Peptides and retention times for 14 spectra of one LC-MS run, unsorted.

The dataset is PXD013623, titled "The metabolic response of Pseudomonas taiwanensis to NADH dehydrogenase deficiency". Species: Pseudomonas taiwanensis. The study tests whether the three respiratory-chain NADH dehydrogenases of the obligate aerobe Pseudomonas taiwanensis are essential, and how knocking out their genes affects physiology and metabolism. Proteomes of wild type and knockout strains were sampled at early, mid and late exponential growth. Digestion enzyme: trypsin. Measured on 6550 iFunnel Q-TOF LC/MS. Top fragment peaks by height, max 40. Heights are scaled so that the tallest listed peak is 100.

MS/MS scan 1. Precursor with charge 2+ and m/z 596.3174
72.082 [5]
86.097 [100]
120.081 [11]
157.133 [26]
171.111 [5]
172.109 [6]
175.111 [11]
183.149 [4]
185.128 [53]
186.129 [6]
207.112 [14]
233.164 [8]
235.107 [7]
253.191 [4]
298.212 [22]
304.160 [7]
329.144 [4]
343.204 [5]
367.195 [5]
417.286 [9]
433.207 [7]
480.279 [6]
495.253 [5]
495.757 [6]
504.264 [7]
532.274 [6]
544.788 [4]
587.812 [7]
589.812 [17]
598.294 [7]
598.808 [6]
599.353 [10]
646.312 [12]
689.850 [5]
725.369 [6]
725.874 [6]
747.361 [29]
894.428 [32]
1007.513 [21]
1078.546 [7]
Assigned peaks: 304.160: y_2; 433.207: y_3; 532.274: y_4; 646.312: y_5; 747.361: y_6; 894.428: y_7; 1007.513: y_8; 504.264: y_8^2; 1078.546: y_9; 185.128: b_2; 298.212: b_3; 495.253: y_8-H2O^2; 157.133: a_2; 587.812: parent-NH3^2; 72.082: immonium V; 86.097: immonium L/I; 120.081: immonium F; 495.757: y_8-H2O^2+i
ID: IALFTNVEER
Confidence: 99%
RT: 33.8 min

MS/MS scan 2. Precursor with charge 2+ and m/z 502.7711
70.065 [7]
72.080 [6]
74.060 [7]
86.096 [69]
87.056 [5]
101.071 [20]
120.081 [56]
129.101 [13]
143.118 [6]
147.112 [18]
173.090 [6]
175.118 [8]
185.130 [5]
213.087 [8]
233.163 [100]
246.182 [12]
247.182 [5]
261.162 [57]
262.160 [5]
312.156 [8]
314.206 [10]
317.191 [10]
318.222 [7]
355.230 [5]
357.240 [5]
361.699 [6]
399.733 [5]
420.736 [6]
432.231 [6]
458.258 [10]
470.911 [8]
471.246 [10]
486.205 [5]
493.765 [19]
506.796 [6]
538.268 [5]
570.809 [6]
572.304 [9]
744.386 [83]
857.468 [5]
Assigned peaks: 147.112: y_1; 246.182: y_2; 458.258: y_4; 572.304: y_5; 744.386: y_7; 857.468: y_8; 261.162: b_2; 129.101: y_1-H2O; 233.163: a_2; 493.765: parent-H2O^2; 173.090: internal-TA; 213.087: internal-PD; 312.156: internal-PDV; 70.065: immonium P; 72.080: immonium V; 74.060: immonium T; 86.096: immonium L/I; 87.056: immonium N; 120.081: immonium F
ID: FITANPDVK
Confidence: 99%
RT: 13.5 min

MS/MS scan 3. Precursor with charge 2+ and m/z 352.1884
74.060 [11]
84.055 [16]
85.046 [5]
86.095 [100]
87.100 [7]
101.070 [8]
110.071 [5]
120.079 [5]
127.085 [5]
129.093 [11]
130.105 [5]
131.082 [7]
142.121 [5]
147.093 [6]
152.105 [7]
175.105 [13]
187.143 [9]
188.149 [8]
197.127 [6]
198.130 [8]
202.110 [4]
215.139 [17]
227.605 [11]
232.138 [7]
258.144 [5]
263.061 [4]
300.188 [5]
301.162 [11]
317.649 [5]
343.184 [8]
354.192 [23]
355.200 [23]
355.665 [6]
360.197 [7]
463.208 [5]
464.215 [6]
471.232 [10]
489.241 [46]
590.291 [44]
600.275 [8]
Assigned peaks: 232.138: y_2; 360.197: y_4; 489.241: y_5; 590.291: y_6; 215.139: b_2; 471.232: y_5-H2O; 197.127: b_2-H2O; 187.143: a_2; 343.184: parent-H2O^2; 74.060: immonium T; 86.095: immonium L/I
ID: LTEAGGR
Confidence: 98%
RT: 4.5 min

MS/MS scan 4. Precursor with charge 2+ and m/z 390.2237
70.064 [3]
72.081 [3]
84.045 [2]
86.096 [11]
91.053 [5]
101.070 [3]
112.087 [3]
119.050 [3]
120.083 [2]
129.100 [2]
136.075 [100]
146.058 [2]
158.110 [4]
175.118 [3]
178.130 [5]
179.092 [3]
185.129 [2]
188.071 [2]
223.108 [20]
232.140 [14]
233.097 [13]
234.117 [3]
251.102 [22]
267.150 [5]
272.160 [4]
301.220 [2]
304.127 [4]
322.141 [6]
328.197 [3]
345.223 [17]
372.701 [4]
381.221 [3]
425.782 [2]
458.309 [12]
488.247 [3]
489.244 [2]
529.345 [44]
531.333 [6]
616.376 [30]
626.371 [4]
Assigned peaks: 175.118: y_1; 232.140: y_2; 345.223: y_3; 458.309: y_4; 529.345: y_5; 616.376: y_6; 251.102: b_2; 322.141: b_3; 328.197: y_3-NH3; 304.127: b_3-H2O; 223.108: a_2; 381.221: parent-H2O^2; 185.129: internal-AL; 272.160: internal-SAL; 86.096: immonium L/I; 112.087: immonium R-NH3; 136.075: immonium Y
ID: YSALIGR
Confidence: 99%
RT: 12.2 min

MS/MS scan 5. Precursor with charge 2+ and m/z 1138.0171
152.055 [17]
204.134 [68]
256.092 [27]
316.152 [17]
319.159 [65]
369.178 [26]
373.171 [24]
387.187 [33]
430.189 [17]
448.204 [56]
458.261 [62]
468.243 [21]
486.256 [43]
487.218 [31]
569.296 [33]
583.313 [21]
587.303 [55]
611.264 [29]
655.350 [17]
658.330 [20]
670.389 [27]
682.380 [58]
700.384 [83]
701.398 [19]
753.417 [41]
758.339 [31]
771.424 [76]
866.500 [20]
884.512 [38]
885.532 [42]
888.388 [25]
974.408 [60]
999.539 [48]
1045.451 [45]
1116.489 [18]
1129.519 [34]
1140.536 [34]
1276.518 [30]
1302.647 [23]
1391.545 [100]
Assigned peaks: 204.134: y_2; 319.159: y_3; 448.204: y_4; 611.264: y_5; 758.339: y_6; 974.408: y_8; 1045.451: y_9; 1116.489: y_10; 1276.518: y_11; 1391.545: y_12; 387.187: b_4; 486.256: b_5; 587.303: b_6; 700.384: b_7; 771.424: b_8; 884.512: b_9; 999.539: b_10; 430.189: y_4-H2O; 369.178: b_4-H2O; 468.243: b_5-H2O; 569.296: b_6-H2O; 682.380: b_7-H2O; 753.417: b_8-H2O; 866.500: b_9-H2O; 458.261: a_5; 1129.519: parent-NH3^2; 316.152: internal-TDV; 373.171: internal-GTDV
ID: LGTDVTLALDC[Carbamidomethyl]AASEFYEDGK
Confidence: 99%
RT: 66.4 min

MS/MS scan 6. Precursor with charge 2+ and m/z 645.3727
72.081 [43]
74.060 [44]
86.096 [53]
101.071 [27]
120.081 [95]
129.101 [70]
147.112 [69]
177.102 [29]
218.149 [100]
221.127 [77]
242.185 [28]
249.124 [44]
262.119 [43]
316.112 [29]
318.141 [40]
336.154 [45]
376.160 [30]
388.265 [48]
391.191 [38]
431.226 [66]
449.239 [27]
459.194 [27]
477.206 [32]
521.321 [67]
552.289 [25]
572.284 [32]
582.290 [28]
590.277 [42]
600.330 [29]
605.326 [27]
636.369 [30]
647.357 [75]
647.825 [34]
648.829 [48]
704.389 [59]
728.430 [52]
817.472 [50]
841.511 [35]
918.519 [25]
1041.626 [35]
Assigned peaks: 147.112: y_1; 218.149: y_2; 600.330: y_6; 728.430: y_7; 841.511: y_8; 1041.626: y_10; 521.321: y_10^2; 249.124: b_2; 336.154: b_3; 449.239: b_4; 129.101: y_1-H2O; 318.141: b_3-H2O; 431.226: b_4-H2O; 74.060: a_1; 221.127: a_2; 636.369: parent-H2O^2; 242.185: internal-IK; 72.081: immonium V; 86.096: immonium L/I; 120.081: immonium F
ID: TFSIIKPDAVAK
Confidence: 99%
RT: 27.8 min

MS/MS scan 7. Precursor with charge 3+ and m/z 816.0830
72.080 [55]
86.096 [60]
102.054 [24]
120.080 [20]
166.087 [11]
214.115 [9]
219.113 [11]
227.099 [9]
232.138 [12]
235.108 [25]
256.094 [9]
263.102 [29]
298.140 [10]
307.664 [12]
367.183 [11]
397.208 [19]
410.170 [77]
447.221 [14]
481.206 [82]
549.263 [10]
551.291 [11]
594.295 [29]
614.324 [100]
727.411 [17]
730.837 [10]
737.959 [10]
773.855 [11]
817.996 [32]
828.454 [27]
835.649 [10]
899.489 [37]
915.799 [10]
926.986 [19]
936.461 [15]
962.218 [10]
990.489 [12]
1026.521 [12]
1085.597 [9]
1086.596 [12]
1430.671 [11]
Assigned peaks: 232.138: y_2; 614.324: y_6; 307.664: y_6^2; 727.411: y_7; 828.454: y_8; 899.489: y_9; 1085.597: y_11; 926.986: y_18^2; 263.102: b_2; 410.170: b_3; 481.206: b_4; 594.295: b_5; 990.489: b_9; 1430.671: b_13-H2O; 235.108: a_2; 219.113: internal-FA; 298.140: internal-PEA; 397.208: internal-PEAV; 72.080: immonium V; 86.096: immonium L/I; 102.054: immonium E; 120.080: immonium F; 1086.596: y_11+i
ID: DFFALPEAVIEESVATLPGLDGR
Confidence: 99%
RT: 106.3 min

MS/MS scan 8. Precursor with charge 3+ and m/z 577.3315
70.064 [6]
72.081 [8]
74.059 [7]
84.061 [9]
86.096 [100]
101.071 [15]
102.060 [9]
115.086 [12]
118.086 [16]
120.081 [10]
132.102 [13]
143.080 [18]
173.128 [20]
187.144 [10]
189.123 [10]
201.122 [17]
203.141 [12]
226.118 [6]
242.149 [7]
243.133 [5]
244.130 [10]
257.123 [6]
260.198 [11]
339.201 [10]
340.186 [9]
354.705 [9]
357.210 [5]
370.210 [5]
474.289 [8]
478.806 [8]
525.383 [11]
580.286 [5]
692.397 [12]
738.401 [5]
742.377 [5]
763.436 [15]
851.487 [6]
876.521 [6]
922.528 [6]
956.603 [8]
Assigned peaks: 74.059: y_1^2; 260.198: y_2; 474.289: y_4; 692.397: y_6; 763.436: y_7; 876.521: y_8; 143.080: b_2; 244.130: b_3; 357.210: b_4; 226.118: b_3-H2O; 339.201: b_4-H2O; 115.086: a_2; 242.149: internal-LQ; 257.123: internal-QQ; 370.210: internal-LQQ; 72.081: immonium V; 86.096: immonium L/I; 101.071: immonium Q; 120.081: immonium F
ID: AATILQQQLAAFVDLK
Confidence: 99%
RT: 75.3 min

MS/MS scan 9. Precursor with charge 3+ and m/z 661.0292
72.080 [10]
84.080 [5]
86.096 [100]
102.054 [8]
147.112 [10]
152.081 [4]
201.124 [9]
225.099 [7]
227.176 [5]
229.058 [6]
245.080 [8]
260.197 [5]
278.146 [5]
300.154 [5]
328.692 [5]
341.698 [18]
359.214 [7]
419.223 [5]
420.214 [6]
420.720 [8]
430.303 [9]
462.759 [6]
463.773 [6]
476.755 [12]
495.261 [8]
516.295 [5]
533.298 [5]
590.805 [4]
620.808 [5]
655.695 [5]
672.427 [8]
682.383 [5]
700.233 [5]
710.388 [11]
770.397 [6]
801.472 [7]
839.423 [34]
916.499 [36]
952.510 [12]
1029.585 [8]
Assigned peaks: 147.112: y_1; 260.197: y_2; 430.303: y_4; 672.427: y_6; 801.472: y_7; 916.499: y_8; 1029.585: y_9; 710.388: b_6; 839.423: b_7; 420.214: b_7^2; 952.510: b_8; 476.755: b_8^2; 533.298: b_9^2; 590.805: b_10^2; 201.124: a_2; 682.383: a_6; 227.176: internal-LL; 300.154: internal-EAV; 72.080: immonium V; 84.080: immonium K-NH3; 86.096: immonium L/I; 102.054: immonium E
ID: DIRDPIELLDEIEAVLK
Confidence: 99%
RT: 107.3 min

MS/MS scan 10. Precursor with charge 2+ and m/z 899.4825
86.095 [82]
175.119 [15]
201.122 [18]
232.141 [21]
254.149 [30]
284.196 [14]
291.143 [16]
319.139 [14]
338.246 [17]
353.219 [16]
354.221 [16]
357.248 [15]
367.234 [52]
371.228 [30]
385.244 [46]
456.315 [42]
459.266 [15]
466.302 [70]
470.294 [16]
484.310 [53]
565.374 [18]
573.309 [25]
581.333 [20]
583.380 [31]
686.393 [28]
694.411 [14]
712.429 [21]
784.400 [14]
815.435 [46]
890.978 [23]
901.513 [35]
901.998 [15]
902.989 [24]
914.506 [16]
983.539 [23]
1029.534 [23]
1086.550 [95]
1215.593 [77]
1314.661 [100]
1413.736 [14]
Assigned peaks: 175.119: y_1; 232.141: y_2; 459.266: y_4; 573.309: y_5; 686.393: y_6; 815.435: y_7; 914.506: y_8; 1029.534: y_9; 1086.550: y_10; 1215.593: y_11; 1314.661: y_12; 1413.736: y_13; 284.196: b_3; 385.244: b_4; 484.310: b_5; 583.380: b_6; 712.429: b_7; 983.539: b_10; 367.234: b_4-H2O; 466.302: b_5-H2O; 565.374: b_6-H2O; 694.411: b_7-H2O; 357.248: a_4; 456.315: a_5; 890.978: parent-NH3^2; 201.122: internal-TV; 371.228: internal-GLTV; 86.095: immonium L/I
ID: LGLTVVEGDVEINNLGR
Confidence: 99%
RT: 51.8 min

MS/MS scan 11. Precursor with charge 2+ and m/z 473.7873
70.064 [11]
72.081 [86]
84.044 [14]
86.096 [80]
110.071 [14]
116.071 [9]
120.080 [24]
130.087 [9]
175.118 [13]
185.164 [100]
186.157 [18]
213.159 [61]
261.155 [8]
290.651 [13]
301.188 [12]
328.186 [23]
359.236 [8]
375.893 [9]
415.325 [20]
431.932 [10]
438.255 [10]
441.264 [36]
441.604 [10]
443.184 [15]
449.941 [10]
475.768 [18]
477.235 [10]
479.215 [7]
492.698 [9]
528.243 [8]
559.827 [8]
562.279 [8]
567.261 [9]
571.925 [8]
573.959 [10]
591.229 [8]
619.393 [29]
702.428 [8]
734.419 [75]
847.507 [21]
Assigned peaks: 175.118: y_1; 359.236: y_3; 619.393: y_5; 734.419: y_6; 847.507: y_7; 213.159: b_2; 328.186: b_3; 185.164: a_2; 72.081: immonium V; 86.096: immonium L/I; 120.080: immonium F
ID: VLDFLLAR
Confidence: 98%
RT: 51.4 min

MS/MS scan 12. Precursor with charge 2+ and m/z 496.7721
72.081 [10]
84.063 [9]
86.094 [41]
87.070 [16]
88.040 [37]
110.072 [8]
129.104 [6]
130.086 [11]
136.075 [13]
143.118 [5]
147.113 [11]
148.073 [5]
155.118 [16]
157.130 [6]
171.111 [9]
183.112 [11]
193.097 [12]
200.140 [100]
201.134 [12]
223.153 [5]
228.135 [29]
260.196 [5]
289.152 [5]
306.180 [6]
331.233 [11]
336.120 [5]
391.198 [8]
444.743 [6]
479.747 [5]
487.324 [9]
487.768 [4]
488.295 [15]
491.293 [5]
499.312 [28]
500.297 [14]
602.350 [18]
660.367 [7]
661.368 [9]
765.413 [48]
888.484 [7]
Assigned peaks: 147.113: y_1; 260.196: y_2; 331.233: y_3; 487.324: y_5; 602.350: y_6; 765.413: y_7; 228.135: b_2; 391.198: b_3; 129.104: y_1-H2O; 130.086: y_1-NH3; 200.140: a_2; 487.768: parent-H2O^2; 143.118: internal-VA-CO; 171.111: internal-VA; 336.120: internal-YDG; 72.081: immonium V; 86.094: immonium L/I; 88.040: immonium D; 136.075: immonium Y
ID: NLYDGVAIK
Confidence: 99%
RT: 21.4 min

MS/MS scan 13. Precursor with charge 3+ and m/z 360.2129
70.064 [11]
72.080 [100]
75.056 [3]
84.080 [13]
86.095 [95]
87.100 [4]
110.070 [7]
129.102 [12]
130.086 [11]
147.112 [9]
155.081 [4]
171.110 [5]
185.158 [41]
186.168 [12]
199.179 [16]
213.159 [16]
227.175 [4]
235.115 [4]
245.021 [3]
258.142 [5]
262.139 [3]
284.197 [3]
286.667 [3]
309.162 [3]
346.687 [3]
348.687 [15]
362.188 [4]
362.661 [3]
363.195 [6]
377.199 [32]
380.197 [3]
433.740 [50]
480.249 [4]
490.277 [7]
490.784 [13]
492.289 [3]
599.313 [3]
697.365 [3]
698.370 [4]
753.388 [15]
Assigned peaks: 147.112: y_1; 599.313: y_5; 348.687: y_6^2; 753.388: y_7; 377.199: y_7^2; 433.740: y_8^2; 490.277: y_9^2; 213.159: b_2; 129.102: y_1-H2O; 130.086: y_1-NH3; 258.142: y_2-H2O; 155.081: internal-GP; 199.179: internal-LL-CO; 227.175: internal-LL; 284.197: internal-LLG; 70.064: immonium P; 72.080: immonium V; 84.080: immonium K-NH3; 86.095: immonium L/I; 110.070: immonium H
ID: VLLGPHVSEK
Confidence: 99%
RT: 11.5 min

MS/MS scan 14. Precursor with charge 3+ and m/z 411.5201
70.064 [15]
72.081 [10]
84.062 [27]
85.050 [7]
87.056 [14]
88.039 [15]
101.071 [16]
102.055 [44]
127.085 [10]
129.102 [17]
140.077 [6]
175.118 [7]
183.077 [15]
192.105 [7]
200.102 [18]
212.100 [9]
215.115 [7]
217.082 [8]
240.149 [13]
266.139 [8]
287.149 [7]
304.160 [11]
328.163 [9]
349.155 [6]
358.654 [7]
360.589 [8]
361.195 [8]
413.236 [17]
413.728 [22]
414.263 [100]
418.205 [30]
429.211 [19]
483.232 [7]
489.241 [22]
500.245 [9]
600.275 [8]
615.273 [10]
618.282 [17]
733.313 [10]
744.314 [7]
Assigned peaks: 175.118: y_1; 304.160: y_2; 418.205: y_3; 489.241: y_4; 618.282: y_5; 733.313: y_6; 200.102: b_2; 328.163: b_3; 429.211: b_4; 500.245: b_5; 615.273: b_6; 744.314: b_7; 600.275: y_5-H2O; 183.077: b_2-NH3; 87.056: immonium N; 88.039: immonium D; 101.071: immonium Q; 102.055: immonium E
ID: AQQTADEANER
Confidence: 99%
RT: 4.9 min